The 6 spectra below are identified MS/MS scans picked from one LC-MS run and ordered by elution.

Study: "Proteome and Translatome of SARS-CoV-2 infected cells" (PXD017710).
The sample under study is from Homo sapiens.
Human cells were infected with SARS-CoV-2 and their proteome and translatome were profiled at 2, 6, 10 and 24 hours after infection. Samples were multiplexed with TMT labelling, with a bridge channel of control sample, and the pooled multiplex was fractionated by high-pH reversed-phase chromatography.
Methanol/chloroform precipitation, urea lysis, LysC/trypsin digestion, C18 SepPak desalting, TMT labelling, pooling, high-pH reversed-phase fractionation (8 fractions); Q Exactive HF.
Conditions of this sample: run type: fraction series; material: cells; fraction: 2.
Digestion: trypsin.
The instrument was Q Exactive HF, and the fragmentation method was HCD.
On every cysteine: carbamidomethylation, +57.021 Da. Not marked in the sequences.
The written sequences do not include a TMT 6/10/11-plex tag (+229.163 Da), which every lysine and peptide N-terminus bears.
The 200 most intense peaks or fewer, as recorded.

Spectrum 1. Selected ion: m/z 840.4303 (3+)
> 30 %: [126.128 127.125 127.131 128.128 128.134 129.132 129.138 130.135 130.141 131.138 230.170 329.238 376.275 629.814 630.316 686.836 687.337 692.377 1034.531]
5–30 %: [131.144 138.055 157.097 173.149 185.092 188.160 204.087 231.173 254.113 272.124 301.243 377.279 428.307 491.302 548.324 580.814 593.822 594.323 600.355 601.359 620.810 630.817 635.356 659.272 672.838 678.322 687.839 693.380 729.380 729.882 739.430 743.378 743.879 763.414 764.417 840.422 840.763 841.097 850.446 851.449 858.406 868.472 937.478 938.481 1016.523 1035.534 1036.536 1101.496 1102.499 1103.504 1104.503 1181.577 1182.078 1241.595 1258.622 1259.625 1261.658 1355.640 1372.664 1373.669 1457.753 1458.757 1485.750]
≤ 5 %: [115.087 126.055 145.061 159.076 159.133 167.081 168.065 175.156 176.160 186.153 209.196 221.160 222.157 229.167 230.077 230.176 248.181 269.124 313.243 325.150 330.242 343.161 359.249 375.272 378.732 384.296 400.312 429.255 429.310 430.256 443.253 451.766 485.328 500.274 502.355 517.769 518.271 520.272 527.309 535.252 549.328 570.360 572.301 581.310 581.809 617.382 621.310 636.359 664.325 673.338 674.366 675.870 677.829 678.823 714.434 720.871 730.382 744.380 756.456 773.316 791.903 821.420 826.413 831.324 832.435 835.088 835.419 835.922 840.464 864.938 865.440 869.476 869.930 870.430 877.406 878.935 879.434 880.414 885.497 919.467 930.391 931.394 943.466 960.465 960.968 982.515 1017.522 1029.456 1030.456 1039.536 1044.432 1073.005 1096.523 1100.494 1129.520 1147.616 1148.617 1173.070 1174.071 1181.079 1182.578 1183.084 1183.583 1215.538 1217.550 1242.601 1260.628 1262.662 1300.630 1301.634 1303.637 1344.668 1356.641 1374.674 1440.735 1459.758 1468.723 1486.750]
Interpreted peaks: 376.28 = y1, 491.30 = y2, 548.32 = y3, 635.36 = y4, 692.38 = y5, 763.41 = y6, 850.45 = y7, 937.48 = y8, 1034.53 = y9, 517.77 = y9^2, 1147.62 = y10, 1261.66 = y11, 960.47 = y17^2, 329.24 = b1, 428.31 = b2, 485.33 = b3, 600.36 = b4, 756.46 = b5, 378.73 = b5^2, 885.50 = b6, 443.25 = b6^2, 500.27 = b7^2, 572.30 = b9^2, 1258.62 = b10, 629.81 = b10^2, 1372.66 = b11, 686.84 = b11^2, 1485.75 = b12, 743.38 = b12^2, 791.90 = b13^2, 878.94 = b15^2, 359.25 = y1-17, 674.37 = y5-18, 832.44 = y7-18, 919.47 = y8-18, 1016.52 = y9-18, 739.43 = b5-17, 868.47 = b6-17, 982.52 = b7-17, 1039.54 = b8-17, 520.27 = b8-17^2, 1241.60 = b10-17, 620.81 = b10-18^2, 1355.64 = b11-17, 677.83 = b11-18^2, 678.32 = b11-17^2, 1468.72 = b12-17, 826.41 = b14-18^2, 869.93 = b15-18^2, 301.24 = a1, 400.31 = a2, 1344.67 = a11, 1457.75 = a12, 145.06 = GS internal, 157.10 = VG internal, 159.08 = SA internal, 167.08 = PS-18 internal, 185.09 = PS internal, 230.08 = DN internal, 272.12 = VGD internal, 343.16 = DNL internal, 230.17 = cleaved tag, 126.13 = reporter ion, 127.13 = reporter ion, 127.13 = reporter ion, 128.13 = reporter ion, 128.13 = reporter ion, 129.13 = reporter ion, 129.14 = reporter ion, 130.14 = reporter ion, 130.14 = reporter ion, 131.14 = reporter ion, 131.14 = reporter ion, 231.17 = cleaved tag 13C, 330.24 = b1 13C, 377.28 = y1 13C, 429.31 = b2 13C, 518.27 = y9^2 13C, 549.33 = y3 13C, 601.36 = b4 13C, 621.31 = b10-18^2 13C, 630.32 = b10^2 13C, 630.82 = b10^2 13C2, 636.36 = y4 13C, 678.82 = b11-17^2 13C, 687.34 = b11^2 13C, 687.84 = b11^2 13C2, 693.38 = y5 13C, 743.88 = b12^2 13C, 744.38 = b12^2 13C2, 764.42 = y6 13C, 851.45 = y7 13C, 869.48 = b6-17 13C, 870.43 = b15-18^2 13C, 879.43 = b15^2 13C, 938.48 = y8 13C, 960.97 = y17^2 13C, 1017.52 = y9-18 13C, 1035.53 = y9 13C, 1036.54 = y9 13C2, 1148.62 = y10 13C, 1242.60 = b10-17 13C, 1259.63 = b10 13C, 1260.63 = b10 13C2, 1262.66 = y11 13C, 1356.64 = b11-17 13C, 1373.67 = b11 13C, 1374.67 = b11 13C2, 1458.76 = a12 13C, 1459.76 = a12 13C2, 1486.75 = b12 13C
Likeliest peptide: VVGDRENGSDNLPSSAGSGDK
Assignment confidence: 99%
Elemental formula: C97[13C]8H173N29[15N]2O40
Calculated mass: 2518.2665 Da
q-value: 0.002
Species: Homo sapiens

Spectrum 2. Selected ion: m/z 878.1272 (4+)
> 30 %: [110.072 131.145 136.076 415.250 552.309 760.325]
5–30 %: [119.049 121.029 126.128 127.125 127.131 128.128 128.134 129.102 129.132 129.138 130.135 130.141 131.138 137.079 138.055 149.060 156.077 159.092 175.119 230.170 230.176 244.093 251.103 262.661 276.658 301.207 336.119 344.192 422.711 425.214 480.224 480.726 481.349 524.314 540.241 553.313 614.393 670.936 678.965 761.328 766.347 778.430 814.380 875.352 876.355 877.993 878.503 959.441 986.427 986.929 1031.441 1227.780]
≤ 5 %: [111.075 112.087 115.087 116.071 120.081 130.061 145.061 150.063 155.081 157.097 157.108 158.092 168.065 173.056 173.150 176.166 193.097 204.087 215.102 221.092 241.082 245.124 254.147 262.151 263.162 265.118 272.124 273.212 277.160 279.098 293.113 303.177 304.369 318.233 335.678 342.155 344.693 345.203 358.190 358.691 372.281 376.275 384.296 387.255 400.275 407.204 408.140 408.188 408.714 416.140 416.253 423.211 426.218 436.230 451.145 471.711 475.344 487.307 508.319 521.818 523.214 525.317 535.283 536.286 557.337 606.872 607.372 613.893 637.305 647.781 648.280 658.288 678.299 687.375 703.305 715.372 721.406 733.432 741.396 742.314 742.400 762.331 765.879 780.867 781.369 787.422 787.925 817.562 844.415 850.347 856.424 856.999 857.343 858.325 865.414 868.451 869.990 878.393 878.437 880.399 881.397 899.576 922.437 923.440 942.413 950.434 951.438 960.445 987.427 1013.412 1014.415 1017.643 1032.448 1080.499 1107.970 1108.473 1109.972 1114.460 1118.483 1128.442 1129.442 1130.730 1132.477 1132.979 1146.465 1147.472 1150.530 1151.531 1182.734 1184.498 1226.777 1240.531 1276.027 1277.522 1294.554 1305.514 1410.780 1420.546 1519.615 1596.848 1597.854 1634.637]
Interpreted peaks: 175.12 = y1, 262.15 = y2, 425.21 = y3, 540.24 = y4, 703.31 = y5, 760.33 = y6, 875.35 = y7, 1031.44 = y9, 1146.47 = y10, 1107.97 = y18^2, 301.21 = b1, 415.25 = b2, 552.31 = b3, 276.66 = b3^2, 715.37 = b4, 358.19 = b4^2, 844.42 = b5, 422.71 = b5^2, 959.44 = b6, 480.22 = b6^2, 1294.55 = b9, 647.78 = b9^2, 986.43 = b14^2, 1132.48 = b16^2, 157.11 = y1-18, 158.09 = y1-17, 245.12 = y2-17, 407.20 = y3-18, 408.19 = y3-17, 523.21 = y4-17, 742.31 = y6-18, 858.33 = y7-17, 1129.44 = y10-17, 535.28 = b3-17, 942.41 = b6-17, 471.71 = b6-17^2, 1277.52 = b9-17, 273.21 = a1, 387.26 = a2, 524.31 = a3, 687.38 = a4, 129.10 = GV-28 internal, 145.06 = GD-28 internal, 157.10 = GV internal, 173.06 = GD internal, 193.10 = YG-28 internal, 215.10 = VN[+0.9840] internal, 221.09 = YG internal, 251.10 = YS internal, 265.12 = YE-28 internal, 272.12 = VN[+0.9840]G internal, 279.10 = DY internal, 293.11 = YE internal, 336.12 = DYG internal, 408.14 = YED internal, 451.15 = DYGD internal, 110.07 = immonium H, 112.09 = immonium R-17, 136.08 = immonium Y, 159.09 = immonium W, 230.17 = cleaved tag, 126.13 = reporter ion, 127.13 = reporter ion, 127.13 = reporter ion, 128.13 = reporter ion, 128.13 = reporter ion, 129.13 = reporter ion, 129.14 = reporter ion, 130.14 = reporter ion, 130.14 = reporter ion, 131.14 = reporter ion, 131.15 = reporter ion, 111.08 = immonium H 13C, 137.08 = immonium Y 13C, 277.16 = b3^2 13C, 358.69 = b4^2 13C, 416.25 = b2 13C, 423.21 = b5^2 13C, 426.22 = y3 13C, 480.73 = b6^2 13C, 525.32 = a3 13C, 536.29 = b3-17 13C, 553.31 = b3 13C, 648.28 = b9^2 13C, 761.33 = y6 13C, 762.33 = y6 13C2, 876.36 = y7 13C, 960.45 = b6 13C, 986.93 = b14^2 13C, 987.43 = b14^2 13C2, 1032.45 = y9 13C, 1108.47 = y18^2 13C, 1132.98 = b16^2 13C, 1147.47 = y10 13C
Likeliest peptide: ANHYEDYGDYWRGDYEVN[+0.9840]GVDGYDYSR selected as M+1
Assignment confidence: 90%
Elemental formula: C153[13C]4H207N38[15N]O54
Calculated mass: 3507.4755 Da
Species: Homo sapiens

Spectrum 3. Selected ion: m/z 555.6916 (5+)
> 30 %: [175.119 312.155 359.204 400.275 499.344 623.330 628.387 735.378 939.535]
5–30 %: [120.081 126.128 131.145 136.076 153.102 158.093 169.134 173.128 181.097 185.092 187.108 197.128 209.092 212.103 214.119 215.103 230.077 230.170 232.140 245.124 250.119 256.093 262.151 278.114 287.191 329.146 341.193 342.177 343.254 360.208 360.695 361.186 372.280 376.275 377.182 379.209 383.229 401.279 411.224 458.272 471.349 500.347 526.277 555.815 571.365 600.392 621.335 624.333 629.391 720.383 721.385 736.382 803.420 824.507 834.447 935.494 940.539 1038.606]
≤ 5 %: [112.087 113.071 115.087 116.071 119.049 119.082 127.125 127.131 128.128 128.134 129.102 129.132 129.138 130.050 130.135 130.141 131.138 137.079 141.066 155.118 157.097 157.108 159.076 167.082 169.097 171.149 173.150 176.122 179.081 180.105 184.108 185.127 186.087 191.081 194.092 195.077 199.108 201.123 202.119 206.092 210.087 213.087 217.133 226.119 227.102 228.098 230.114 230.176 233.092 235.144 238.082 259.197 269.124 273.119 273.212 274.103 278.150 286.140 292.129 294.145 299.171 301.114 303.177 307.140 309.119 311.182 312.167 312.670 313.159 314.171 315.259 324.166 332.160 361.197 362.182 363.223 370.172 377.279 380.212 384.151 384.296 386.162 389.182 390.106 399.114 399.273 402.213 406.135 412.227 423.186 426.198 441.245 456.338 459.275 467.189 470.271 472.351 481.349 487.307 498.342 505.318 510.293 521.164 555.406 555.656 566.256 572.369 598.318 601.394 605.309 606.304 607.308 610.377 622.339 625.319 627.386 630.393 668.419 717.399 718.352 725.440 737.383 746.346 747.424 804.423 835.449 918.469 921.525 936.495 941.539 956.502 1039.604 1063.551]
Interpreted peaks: 175.12 = y1, 262.15 = y2, 359.20 = y3, 180.11 = y3^2, 458.27 = y4, 621.34 = y5, 735.38 = y6, 834.45 = y7, 935.49 = y8, 1063.55 = y9, 287.19 = b1, 400.28 = b2, 499.34 = b3, 628.39 = b4, 725.44 = b5, 824.51 = b6, 939.54 = b7, 1038.61 = b8, 157.11 = y1-18, 158.09 = y1-17, 245.12 = y2-17, 341.19 = y3-18, 342.18 = y3-17, 441.25 = y4-17, 718.35 = y6-17, 918.47 = y8-17, 610.38 = b4-18, 921.53 = b7-18, 259.20 = a1, 372.28 = a2, 471.35 = a3, 600.39 = a4, 141.07 = GT-18 internal, 157.10 = PS-28 internal, 159.08 = GT internal, 167.08 = PS-18 internal, 169.13 = PV-28 internal, 173.13 = TV-28 internal, 185.09 = PS internal, 186.09 = NA internal, 187.11 = VD-28 internal, 197.13 = PV internal, 199.11 = EP-28 internal, 201.12 = TV internal, 202.12 = TQ-28 internal, 209.09 = EP-18 internal, 212.10 = TQ-18 internal, 214.12 = VN internal, 215.10 = VD internal, 227.10 = EP internal, 230.08 = DN internal, 230.11 = TQ internal, 250.12 = NY-28 internal, 256.09 = DGT-18 internal, 274.10 = DGT internal, 278.11 = NY internal, 301.11 = DNA internal, 312.16 = PVD internal, 314.17 = VDV internal, 329.15 = VDN internal, 377.18 = VNY internal, 411.22 = PVDV internal, 510.29 = PVDVV internal, 625.32 = PVDVVD internal, 112.09 = immonium R-17, 136.08 = immonium Y, 230.17 = cleaved tag, 126.13 = reporter ion, 127.13 = reporter ion, 127.13 = reporter ion, 128.13 = reporter ion, 128.13 = reporter ion, 129.13 = reporter ion, 129.14 = reporter ion, 130.14 = reporter ion, 130.14 = reporter ion, 131.14 = reporter ion, 131.15 = reporter ion, 137.08 = immonium Y 13C, 176.12 = y1 13C, 313.16 = PVD internal 13C, 360.21 = y3 13C, 401.28 = b2 13C, 412.23 = PVDV internal 13C, 459.28 = y4 13C, 472.35 = a3 13C, 500.35 = b3 13C, 601.39 = a4 13C, 622.34 = y5 13C, 629.39 = b4 13C, 630.39 = b4 13C2, 736.38 = y6 13C, 737.38 = y6 13C2, 835.45 = y7 13C, 936.50 = y8 13C, 940.54 = b7 13C, 941.54 = b7 13C2, 1039.60 = b8 13C
Likeliest peptide: GLVEPVDVVDNADGTQTVNYVPSR selected as M+1
Assignment confidence: 99%
Elemental formula: C117[13C]4H194N31[15N]O42
Calculated mass: 2772.4133 Da
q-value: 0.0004
Species: Homo sapiens

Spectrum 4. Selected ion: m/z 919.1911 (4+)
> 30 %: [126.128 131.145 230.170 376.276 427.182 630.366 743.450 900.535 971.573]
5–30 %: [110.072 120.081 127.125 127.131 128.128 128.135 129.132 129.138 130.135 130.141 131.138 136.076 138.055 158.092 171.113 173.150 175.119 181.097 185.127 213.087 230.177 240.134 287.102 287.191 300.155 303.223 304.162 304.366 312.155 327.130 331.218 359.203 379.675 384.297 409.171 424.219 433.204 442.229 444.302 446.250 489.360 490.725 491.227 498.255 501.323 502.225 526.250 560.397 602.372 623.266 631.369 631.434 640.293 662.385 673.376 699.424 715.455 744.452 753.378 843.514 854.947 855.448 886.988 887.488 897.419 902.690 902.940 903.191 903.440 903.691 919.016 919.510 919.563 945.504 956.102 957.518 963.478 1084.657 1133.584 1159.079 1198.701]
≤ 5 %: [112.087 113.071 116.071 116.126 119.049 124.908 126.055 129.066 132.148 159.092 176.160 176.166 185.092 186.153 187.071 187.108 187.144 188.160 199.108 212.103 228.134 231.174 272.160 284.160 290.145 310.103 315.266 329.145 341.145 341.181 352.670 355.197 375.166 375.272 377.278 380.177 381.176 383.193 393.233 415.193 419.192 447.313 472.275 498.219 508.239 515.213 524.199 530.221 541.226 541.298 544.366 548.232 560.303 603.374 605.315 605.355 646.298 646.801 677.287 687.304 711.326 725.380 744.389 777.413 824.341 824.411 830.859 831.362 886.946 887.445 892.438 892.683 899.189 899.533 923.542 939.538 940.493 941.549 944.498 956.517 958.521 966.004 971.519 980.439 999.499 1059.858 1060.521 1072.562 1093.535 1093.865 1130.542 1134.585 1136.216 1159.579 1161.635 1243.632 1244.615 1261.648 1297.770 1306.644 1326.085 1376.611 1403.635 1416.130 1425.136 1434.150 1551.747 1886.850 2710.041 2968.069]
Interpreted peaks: 175.12 = y1, 304.16 = y2, 433.20 = y3, 548.23 = y4, 352.67 = y5^2, 980.44 = y7, 490.73 = y7^2, 331.22 = b1, 444.30 = b2, 501.32 = b3, 630.37 = b4, 743.45 = b5, 941.55 = b7, 1161.64 = b9, 966.00 = b16^2, 1159.08 = b19^2, 158.09 = y1-17, 415.19 = y3-18, 530.22 = y4-18, 687.30 = y5-17, 923.54 = b7-18, 303.22 = a1, 602.37 = a4, 715.46 = a5, 902.69 = precursor-64^4, 300.16 = LGE internal, 419.19 = PTYG internal, 112.09 = immonium R-17, 120.08 = immonium F, 136.08 = immonium Y, 230.17 = cleaved tag, 126.13 = reporter ion, 127.13 = reporter ion, 127.13 = reporter ion, 128.13 = reporter ion, 128.14 = reporter ion, 129.13 = reporter ion, 129.14 = reporter ion, 130.14 = reporter ion, 130.14 = reporter ion, 131.14 = reporter ion, 131.15 = reporter ion, 132.15 = reporter ion 13C, 231.17 = cleaved tag 13C, 491.23 = y7^2 13C, 603.37 = a4 13C, 631.37 = b4 13C, 744.45 = b5 13C, 902.94 = precursor-64^4 13C, 903.19 = precursor-64^4 13C2, 903.44 = precursor-64^4 13C3, 1159.58 = b19^2 13C
Likeliest peptide: TLGEIPTYGLAGNREEQEELM[+15.9949]DFERDEER selected as M+2
Assignment confidence: 99%
Elemental formula: C152[13C]4H244N41[15N]O58S
Calculated mass: 3670.7260 Da
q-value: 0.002
Species: Homo sapiens

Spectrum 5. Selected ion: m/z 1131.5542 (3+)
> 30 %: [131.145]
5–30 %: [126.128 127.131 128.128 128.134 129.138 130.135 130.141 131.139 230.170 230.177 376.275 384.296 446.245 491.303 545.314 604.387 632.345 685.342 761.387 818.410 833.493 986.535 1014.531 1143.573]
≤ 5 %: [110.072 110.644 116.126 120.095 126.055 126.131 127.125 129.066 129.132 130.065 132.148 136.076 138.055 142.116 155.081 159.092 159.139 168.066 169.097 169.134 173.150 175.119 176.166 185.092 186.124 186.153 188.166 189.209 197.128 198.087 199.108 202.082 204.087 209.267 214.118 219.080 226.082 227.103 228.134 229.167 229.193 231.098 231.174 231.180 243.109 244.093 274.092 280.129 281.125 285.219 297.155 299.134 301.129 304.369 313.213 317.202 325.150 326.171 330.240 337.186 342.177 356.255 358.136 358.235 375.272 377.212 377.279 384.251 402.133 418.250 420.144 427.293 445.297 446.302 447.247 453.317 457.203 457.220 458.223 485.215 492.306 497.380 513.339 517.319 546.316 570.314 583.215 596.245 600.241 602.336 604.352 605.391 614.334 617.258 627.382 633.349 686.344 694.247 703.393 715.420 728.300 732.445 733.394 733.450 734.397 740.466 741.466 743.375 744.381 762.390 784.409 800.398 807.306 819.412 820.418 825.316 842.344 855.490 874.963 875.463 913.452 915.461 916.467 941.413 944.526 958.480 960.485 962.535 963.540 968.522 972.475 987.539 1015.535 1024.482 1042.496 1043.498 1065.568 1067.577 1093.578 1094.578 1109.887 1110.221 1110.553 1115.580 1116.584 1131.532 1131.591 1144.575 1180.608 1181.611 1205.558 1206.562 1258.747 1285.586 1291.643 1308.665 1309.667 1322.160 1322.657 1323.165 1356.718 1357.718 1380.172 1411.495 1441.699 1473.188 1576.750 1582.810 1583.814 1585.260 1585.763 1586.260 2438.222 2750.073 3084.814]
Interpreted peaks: 376.28 = y1, 491.30 = y2, 604.39 = y3, 732.45 = y4, 833.49 = y5, 962.54 = y6, 1093.58 = y7, 1180.61 = y8, 1308.67 = y9, 317.20 = b1, 446.25 = b2, 545.31 = b3, 632.35 = b4, 761.39 = b5, 818.41 = b6, 915.46 = b7, 1014.53 = b8, 1143.57 = b9, 1441.70 = b12, 715.42 = y4-17, 944.53 = y6-18, 1291.64 = y9-17, 1024.48 = y15-17^2, 614.33 = b4-18, 743.38 = b5-18, 800.40 = b6-18, 418.25 = a2, 517.32 = a3, 604.35 = a4, 733.39 = a5, 986.54 = a8, 1115.58 = a9, 155.08 = GP internal, 169.13 = PV-28 internal, 185.09 = PS internal, 186.12 = NV-28 internal, 197.13 = PV internal, 199.11 = EP-28 internal, 202.08 = SN internal, 214.12 = NV internal, 219.08 = SM internal, 227.10 = EP internal, 228.13 = VQ internal, 231.10 = ET internal, 243.11 = QN internal, 244.09 = DQ internal, 281.13 = PSN-18 internal, 299.13 = PSN internal, 301.13 = NW internal, 326.17 = PVE internal, 342.18 = QNV internal, 358.14 = DQN internal, 457.20 = DQNV internal, 458.22 = TQID internal, 485.22 = PSNW internal, 600.24 = PSNWD internal, 728.30 = PSNWDQ internal, 159.09 = immonium W, 230.17 = cleaved tag, 126.13 = reporter ion, 126.13 = reporter ion, 127.13 = reporter ion, 127.13 = reporter ion, 128.13 = reporter ion, 128.13 = reporter ion, 129.13 = reporter ion, 129.14 = reporter ion, 130.14 = reporter ion, 130.14 = reporter ion, 131.14 = reporter ion, 131.15 = reporter ion, 132.15 = reporter ion 13C, 231.17 = cleaved tag 13C, 377.28 = y1 13C, 447.25 = b2 13C, 492.31 = y2 13C, 546.32 = b3 13C, 605.39 = y3 13C, 633.35 = b4 13C, 733.45 = y4 13C, 734.40 = a5 13C, 744.38 = b5-18 13C, 762.39 = b5 13C, 819.41 = b6 13C, 820.42 = b6 13C2, 916.47 = b7 13C, 963.54 = y6 13C, 987.54 = a8 13C, 1015.54 = b8 13C, 1094.58 = y7 13C, 1116.58 = a9 13C, 1144.58 = b9 13C, 1181.61 = y8 13C, 1309.67 = y9 13C
Likeliest peptide: SEVSEGPVEPSNWDQNVQSMETQIDK selected as M+1
Assignment confidence: 99%
Elemental formula: C138[13C]8H229N35[15N]2O53S
Calculated mass: 3390.6291 Da
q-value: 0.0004
Species: Homo sapiens

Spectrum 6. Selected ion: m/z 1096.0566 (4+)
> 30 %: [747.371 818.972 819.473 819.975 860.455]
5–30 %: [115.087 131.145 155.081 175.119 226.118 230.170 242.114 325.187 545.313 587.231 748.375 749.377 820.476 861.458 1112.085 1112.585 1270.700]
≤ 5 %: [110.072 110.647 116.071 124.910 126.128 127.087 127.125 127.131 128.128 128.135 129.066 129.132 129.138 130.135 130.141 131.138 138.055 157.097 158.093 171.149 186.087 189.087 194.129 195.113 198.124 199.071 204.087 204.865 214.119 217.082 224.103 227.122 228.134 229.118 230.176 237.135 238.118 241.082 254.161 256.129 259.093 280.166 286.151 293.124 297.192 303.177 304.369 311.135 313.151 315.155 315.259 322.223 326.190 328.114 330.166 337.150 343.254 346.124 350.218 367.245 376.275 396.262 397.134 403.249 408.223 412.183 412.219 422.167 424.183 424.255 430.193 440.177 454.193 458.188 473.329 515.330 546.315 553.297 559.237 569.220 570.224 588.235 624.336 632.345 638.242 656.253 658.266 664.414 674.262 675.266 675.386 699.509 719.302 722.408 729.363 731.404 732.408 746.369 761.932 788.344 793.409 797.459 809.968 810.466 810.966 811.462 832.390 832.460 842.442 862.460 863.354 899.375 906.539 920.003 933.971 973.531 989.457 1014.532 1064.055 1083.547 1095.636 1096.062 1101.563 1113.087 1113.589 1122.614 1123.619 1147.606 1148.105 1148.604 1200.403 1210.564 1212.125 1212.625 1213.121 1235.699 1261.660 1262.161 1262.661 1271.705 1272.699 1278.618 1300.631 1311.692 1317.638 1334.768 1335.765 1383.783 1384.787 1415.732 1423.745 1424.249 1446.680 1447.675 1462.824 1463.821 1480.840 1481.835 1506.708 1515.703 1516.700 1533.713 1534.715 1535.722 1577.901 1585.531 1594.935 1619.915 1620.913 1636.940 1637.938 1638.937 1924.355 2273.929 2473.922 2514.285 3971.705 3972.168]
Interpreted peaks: 175.12 = y1, 303.18 = y2, 515.33 = y4, 731.40 = y6, 973.53 = y8, 1270.70 = y11, 1383.78 = y12, 1636.94 = y14, 818.97 = y14^2, 920.00 = y16^2, 1112.09 = y20^2, 1147.61 = y21^2, 1212.13 = y22^2, 1261.66 = y23^2, 1423.75 = y26^2, 343.25 = b1, 545.31 = b3, 632.35 = b4, 747.37 = b5, 860.46 = b6, 1014.53 = b8, 1101.56 = b9, 1317.64 = b11, 1446.68 = b12, 1533.71 = b13, 158.09 = y1-17, 286.15 = y2-17, 761.93 = y13-17^2, 1619.92 = y14-17, 809.97 = y14-18^2, 810.47 = y14-17^2, 729.36 = b5-18, 842.44 = b6-18, 1083.55 = b9-18, 1515.70 = b13-18, 315.26 = a1, 832.46 = a6, 127.09 = PG-28 internal, 155.08 = PG internal, 189.09 = SE-28 internal, 198.12 = PQ-28 internal, 199.07 = SE-18 internal, 217.08 = SE internal, 224.10 = PGS-18 internal, 226.12 = PQ internal, 228.13 = QV internal, 229.12 = DI internal, 238.12 = PGT-18 internal, 241.08 = EE-18 internal, 242.11 = PGS internal, 254.16 = PR internal, 256.13 = PGT internal, 259.09 = EE internal, 313.15 = SPQ internal, 325.19 = PQV internal, 328.11 = SEE-18 internal, 330.17 = LES internal, 346.12 = SEE internal, 367.25 = PRL internal, 412.22 = SPQV internal, 424.26 = PQVV internal, 458.19 = PGSSE internal, 553.30 = PQVVE internal, 587.23 = PGSSEE internal, 624.34 = PQVVEA internal, 664.41 = PRLPTV internal, 230.17 = cleaved tag, 126.13 = reporter ion, 127.13 = reporter ion, 127.13 = reporter ion, 128.13 = reporter ion, 128.14 = reporter ion, 129.13 = reporter ion, 129.14 = reporter ion, 130.14 = reporter ion, 130.14 = reporter ion, 131.14 = reporter ion, 131.15 = reporter ion, 227.12 = PQ internal 13C, 326.19 = PQV internal 13C, 546.32 = b3 13C, 588.24 = PGSSEE internal 13C, 732.41 = y6 13C, 748.38 = b5 13C, 749.38 = b5 13C2, 810.97 = y14-17^2 13C, 811.46 = y14-17^2 13C2, 819.47 = y14^2 13C, 819.98 = y14^2 13C2, 820.48 = y14^2 13C3, 861.46 = b6 13C, 862.46 = b6 13C2, 1112.59 = y20^2 13C, 1113.09 = y20^2 13C2, 1113.59 = y20^2 13C3, 1148.11 = y21^2 13C, 1148.60 = y21^2 13C2, 1212.63 = y22^2 13C, 1213.12 = y22^2 13C2, 1262.16 = y23^2 13C, 1262.66 = y23^2 13C2, 1271.71 = y11 13C, 1272.70 = y11 13C2, 1384.79 = y12 13C, 1424.25 = y26^2 13C, 1447.68 = b12 13C, 1516.70 = b13-18 13C, 1534.72 = b13 13C, 1535.72 = b13 13C2, 1620.91 = y14-17 13C, 1637.94 = y14 13C, 1638.94 = y14 13C2
Likeliest peptide: LSDSDIPGSSEESPQVVEAPGTESDPRLPTVLESELVQR selected as M+2
Assignment confidence: 95%
Elemental formula: C183[13C]4H305N48[15N]O71
Calculated mass: 4378.1867 Da
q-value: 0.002
Species: Homo sapiens